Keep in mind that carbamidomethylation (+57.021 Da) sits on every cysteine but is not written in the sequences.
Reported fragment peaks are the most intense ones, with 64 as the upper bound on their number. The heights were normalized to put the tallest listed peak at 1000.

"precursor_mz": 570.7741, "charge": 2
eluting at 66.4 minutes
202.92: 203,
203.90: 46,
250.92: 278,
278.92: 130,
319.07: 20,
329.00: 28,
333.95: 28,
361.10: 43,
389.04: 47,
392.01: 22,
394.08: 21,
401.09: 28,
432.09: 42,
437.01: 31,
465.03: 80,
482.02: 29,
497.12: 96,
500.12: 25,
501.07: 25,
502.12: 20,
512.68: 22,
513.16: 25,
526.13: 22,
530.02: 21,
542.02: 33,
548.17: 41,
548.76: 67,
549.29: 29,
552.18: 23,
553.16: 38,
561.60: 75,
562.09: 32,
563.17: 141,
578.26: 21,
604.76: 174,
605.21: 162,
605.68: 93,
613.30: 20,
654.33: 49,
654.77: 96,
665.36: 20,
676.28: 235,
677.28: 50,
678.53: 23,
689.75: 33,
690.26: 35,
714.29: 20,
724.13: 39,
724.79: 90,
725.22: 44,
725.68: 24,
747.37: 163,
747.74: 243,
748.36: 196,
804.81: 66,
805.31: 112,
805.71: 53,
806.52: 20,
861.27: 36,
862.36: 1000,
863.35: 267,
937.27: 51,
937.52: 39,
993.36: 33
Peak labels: y8 = 862.36, a2 = 250.92, y8 iso1 = 863.35, y6 = 676.28, y7 = 747.37, y5 = 563.17, b2 = 278.92, b7-17 = 805.31, y9(2+) = 497.12, b4 = 465.03, b8 = 937.27, y6 iso1 = 677.28, y4 = 432.09, y9 = 993.36, a4 = 437.01, b3 = 394.08, b5 = 578.26, y3 = 319.07
Top candidate: FMN(+0.98)AIMLDGK (0.99)
Elemental formula: C50H81N11O15S2
Calculated monoisotopic mass: 1139.5355 Da
Error: -1.6 ppm
Matched intensity: 52%
Cleavages seen: 8 of 9
Neutral mass: 1139.534 Da
Order taken from the database: G9-K10

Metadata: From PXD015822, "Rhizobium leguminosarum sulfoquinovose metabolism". Sample from Rhizobium cf. leguminosarum. Conditions of this sample: material: whole cell lysate; treatment: sulfoquinovose. For digestion, trypsin was used. Peptides were fragmented with CID and the spectra were recorded on LTQ Orbitrap Elite. The fragment scans are low resolution (about ±0.5 m/z).